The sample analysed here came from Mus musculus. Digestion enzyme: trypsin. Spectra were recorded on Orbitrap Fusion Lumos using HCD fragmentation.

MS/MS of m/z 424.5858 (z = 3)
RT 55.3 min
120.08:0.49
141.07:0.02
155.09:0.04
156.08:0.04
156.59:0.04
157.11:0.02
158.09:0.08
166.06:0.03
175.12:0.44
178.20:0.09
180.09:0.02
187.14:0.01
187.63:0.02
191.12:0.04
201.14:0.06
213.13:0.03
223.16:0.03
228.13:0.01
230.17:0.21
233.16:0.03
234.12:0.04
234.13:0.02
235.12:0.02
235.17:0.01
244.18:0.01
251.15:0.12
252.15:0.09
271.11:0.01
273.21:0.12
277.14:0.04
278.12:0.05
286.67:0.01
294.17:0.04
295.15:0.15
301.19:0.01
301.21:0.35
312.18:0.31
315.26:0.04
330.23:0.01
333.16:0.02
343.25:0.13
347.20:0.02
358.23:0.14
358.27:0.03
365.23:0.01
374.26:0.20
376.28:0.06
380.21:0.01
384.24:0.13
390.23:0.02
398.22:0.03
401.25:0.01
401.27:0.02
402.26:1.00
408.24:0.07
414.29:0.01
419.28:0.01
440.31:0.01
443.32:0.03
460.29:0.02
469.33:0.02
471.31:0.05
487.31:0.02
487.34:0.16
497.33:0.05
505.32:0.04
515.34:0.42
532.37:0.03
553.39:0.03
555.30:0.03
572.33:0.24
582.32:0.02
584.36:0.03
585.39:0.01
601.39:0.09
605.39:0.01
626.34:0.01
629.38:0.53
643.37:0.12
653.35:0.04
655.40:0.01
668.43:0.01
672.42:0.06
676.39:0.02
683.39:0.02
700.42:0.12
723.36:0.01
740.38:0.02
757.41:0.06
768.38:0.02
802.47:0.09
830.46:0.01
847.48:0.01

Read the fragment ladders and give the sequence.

The 3+ precursor at m/z 424.5858 corresponds to a neutral mass of 1270.736 Da.

Start at 19.018 (water plus a proton) and follow the y series from the C-terminus:
y1 175.12: +156.10 = R
y2 312.18: +137.06 = H
y4 572.33: +260.15 = possibly F + L/I
y5 643.37: +71.04 = A
y6 757.41: +114.04 = N
What remains between the final y ion and the whole peptide (MH+)? 514.33 = a gap of unknown composition

b series read N-terminus first; origin at a proton (1.007):
b1 301.21: +300.20 = A with the terminal +229.16
b2 402.26: +101.05 = T
b3 515.34: +113.08 = L/I
b4 629.38: +114.04 = N
b5 700.42: +71.04 = A
b6 847.48: +147.06 = F
Step from the last b ion to MH+ less water: 406.25 = a gap of unknown composition

Given the precursor mass, the b ion at 847.48 and the y ion at 312.18 break bonds that are 113.09 apart: L/I

This spectrum was matched to [TMT6plex]-ATLNAFLHR, which has a computed mass of 1270.735 Da. The mass differences alone cannot distinguish L from I.

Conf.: 99%
Labelled peaks:
| m/z | ion |
|---|---|
| 120.08 | imm. F |
| 156.59 | y2 2+ |
| 157.11 | y1-H2O |
| 158.09 | y1-NH3 |
| 175.12 | y1 |
| 213.13 | y3 2+ |
| 223.16 | int LH-CO |
| 228.13 | int LN |
| 230.17 | whole tag |
| 251.15 | int LH |
| 273.21 | a1 |
| 286.67 | y4 2+ |
| 294.17 | y2-H2O |
| 295.15 | y2-NH3 |
| 301.21 | b1 |
| 312.18 | y2 |
| 333.16 | int NAF |
| 374.26 | a2 |
| 384.24 | b2-H2O |
| 398.22 | int FLH |
| 402.26 | b2 |
| 408.24 | y3-NH3 |
| 487.34 | a3 |
| 497.33 | b3-H2O |
| 515.34 | b3 |
| 555.30 | y4-NH3 |
| 572.33 | y4 |
| 601.39 | a4 |
| 626.34 | y5-NH3 |
| 629.38 | b4 |
| 643.37 | y5 |
| 672.42 | a5 |
| 683.39 | b5-NH3 |
| 700.42 | b5 |
| 740.38 | y6-NH3 |
| 757.41 | y6 |
| 830.46 | b6-NH3 |
| 847.48 | b6 |